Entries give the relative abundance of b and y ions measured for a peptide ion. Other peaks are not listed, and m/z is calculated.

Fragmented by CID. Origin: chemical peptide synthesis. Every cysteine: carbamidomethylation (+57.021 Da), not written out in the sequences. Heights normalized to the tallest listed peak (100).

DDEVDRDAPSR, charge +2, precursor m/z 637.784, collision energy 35
231.061;2 b2
351.188;50 y6^2+
359.204;8 y3
360.104;5 b3
408.702;1 y7^2+
430.241;100 y4
458.236;13 y8^2+
459.172;4 b4
522.757;99 y9^2+
545.268;8 y5
574.199;1 b5
580.271;84 y10^2+
730.300;11 b6
845.327;76 b7
916.364;10 b8
1100.449;4 b10

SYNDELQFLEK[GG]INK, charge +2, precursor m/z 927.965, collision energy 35
261.156;3 y2
365.146;3 b3
374.240;22 y3
480.173;12 b4
503.290;11 y7^2+
567.319;6 y8^2+
609.215;10 b5
616.378;61 y4
623.861;10 y9^2+
688.383;13 y10^2+
722.299;17 b6
741.349;6 b11^2+
745.420;77 y5
745.896;27 y11^2+
797.891;17 b12^2+
802.918;31 y12^2+
850.358;31 b7
854.912;23 b13^2+
858.504;67 y6
884.449;96 y13^2+
997.426;19 b8
1005.573;100 y7
1110.510;18 b9
1133.631;70 y8
1239.553;19 b10
1246.715;41 y9
1375.758;14 y10
1481.691;16 b11
1490.785;6 y11
1594.775;28 b12
1604.828;5 y12
1708.818;10 b13

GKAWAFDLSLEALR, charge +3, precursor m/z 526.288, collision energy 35
175.119;4 y1
186.124;5 b2
288.203;13 y2
301.187;15 y5^2+
331.176;3 b6^2+
344.703;10 y6^2+
359.240;33 y3
388.690;3 b7^2+
401.245;5 y7^2+
443.240;4 b4
445.232;17 b8^2+
458.759;4 y8^2+
488.283;100 y4
514.277;10 b5
545.290;10 b10^2+
567.811;4 y10^2+
601.367;35 y5
609.811;18 b11^2+
645.330;10 b12^2+
660.851;1 y11^2+
661.346;6 b6
688.399;29 y6
701.872;6 b13^2+
776.373;7 b7
801.483;2 y7
889.457;9 b8
916.510;2 y8
976.489;9 b9

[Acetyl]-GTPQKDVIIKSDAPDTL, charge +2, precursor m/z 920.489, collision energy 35
423.714;4 y8^2+
441.240;4 b8^2+
445.229;37 y4
480.256;3 y9^2+
497.782;5 b9^2+
516.266;27 y5
554.293;4 b5
561.830;2 b10^2+
586.332;12 y11^2+
605.346;2 b11^2+
631.293;6 y6
643.846;6 y12^2+
662.859;5 b12^2+
669.320;26 b6
698.378;16 b13^2+
707.893;7 y13^2+
718.325;20 y7
746.904;7 b14^2+
768.389;15 b7
771.922;2 y14^2+
804.417;64 b15^2+
820.449;51 y15^2+
846.420;100 y8
854.941;27 b16^2+
870.973;11 y16^2+
881.473;17 b8
959.504;31 y9
994.557;18 b9
1072.589;23 y10
1122.652;30 b10
1171.657;15 y11
1209.684;5 b11
1286.684;21 y12
1324.711;41 b12
1395.748;53 b13
1414.779;13 y13
1492.801;2 b14
1542.837;1 y14
1607.828;2 b15

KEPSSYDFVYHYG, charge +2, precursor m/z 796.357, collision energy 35
239.103;2 y2
258.145;3 b2
346.666;2 b6^2+
376.162;17 y3
393.184;1 y6^2+
442.230;1 b4
529.262;4 b5
532.230;2 y8^2+
539.225;21 y4
638.293;13 y5
667.788;57 y11^2+
677.309;100 b11^2+
692.325;6 b6
732.309;8 y12^2+
758.841;98 b12^2+
785.362;21 y6
807.352;14 b7
900.389;15 y7
954.420;4 b8
1053.489;28 b9
1063.452;11 y8
1150.484;8 y9
1216.552;45 b10
1237.516;6 y10
1334.569;95 y11
1353.611;7 b11
1463.611;9 y12